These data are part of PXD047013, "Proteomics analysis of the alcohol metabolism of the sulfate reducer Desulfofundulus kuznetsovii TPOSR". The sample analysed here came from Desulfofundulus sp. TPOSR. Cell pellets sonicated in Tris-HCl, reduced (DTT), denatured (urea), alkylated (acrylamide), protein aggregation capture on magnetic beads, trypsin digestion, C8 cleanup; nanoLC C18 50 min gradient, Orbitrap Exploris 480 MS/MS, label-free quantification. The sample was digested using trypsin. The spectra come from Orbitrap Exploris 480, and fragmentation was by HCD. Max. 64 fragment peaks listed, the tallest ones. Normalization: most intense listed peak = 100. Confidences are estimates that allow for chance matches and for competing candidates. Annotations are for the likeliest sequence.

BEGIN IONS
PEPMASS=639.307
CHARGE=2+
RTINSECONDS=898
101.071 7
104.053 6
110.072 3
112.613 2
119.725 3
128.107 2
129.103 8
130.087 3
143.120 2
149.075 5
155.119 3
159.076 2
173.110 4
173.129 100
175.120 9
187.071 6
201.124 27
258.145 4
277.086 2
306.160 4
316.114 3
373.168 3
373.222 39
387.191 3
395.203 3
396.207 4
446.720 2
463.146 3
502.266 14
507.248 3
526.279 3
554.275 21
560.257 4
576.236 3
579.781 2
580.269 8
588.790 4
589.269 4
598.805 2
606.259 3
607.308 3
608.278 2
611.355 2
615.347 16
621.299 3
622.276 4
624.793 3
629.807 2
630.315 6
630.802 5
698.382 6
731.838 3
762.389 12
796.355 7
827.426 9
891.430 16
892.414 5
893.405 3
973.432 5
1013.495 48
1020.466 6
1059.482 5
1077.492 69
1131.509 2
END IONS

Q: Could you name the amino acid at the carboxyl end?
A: R, that is, arginine.

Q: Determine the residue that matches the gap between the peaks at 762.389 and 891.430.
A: A gap of 129.041 fits glutamate (E), residue mass 129.043.

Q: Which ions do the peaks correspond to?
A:
y1 175.120
y3 373.222
y4 502.266
y5 615.347
y6 762.389
y7 891.430
y8 1020.466
y9 1077.492
y10²⁺ 588.790
b2 201.124
b3 258.145
b4 387.191
y6-CH4SO 698.382
y7-CH4SO 827.426
y9-CH4SO 1013.495
y9-H2O 1059.482
y10-H2O²⁺ 579.781
y10-NH3²⁺ 580.269
a2 173.129
parent-CH4SO²⁺ 607.308
parent-H2O²⁺ 630.315
parent-NH3²⁺ 630.802
GE-CO internal 159.076
GE internal 187.071
EM(ox) internal 277.086
GEE internal 316.114
Imm-M 104.053

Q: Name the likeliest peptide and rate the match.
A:
- TVGEEM(ox)LEPTR 0.99

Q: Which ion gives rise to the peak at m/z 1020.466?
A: Assignment for m/z 1020.466: y8, i.e. the last 8 residues (EEMLEPTR), charge 1+.

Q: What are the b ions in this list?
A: b2, b3 and b4.

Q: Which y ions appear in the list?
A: y1, y3, y4, y5, y6, y7, y8, y9 and y10.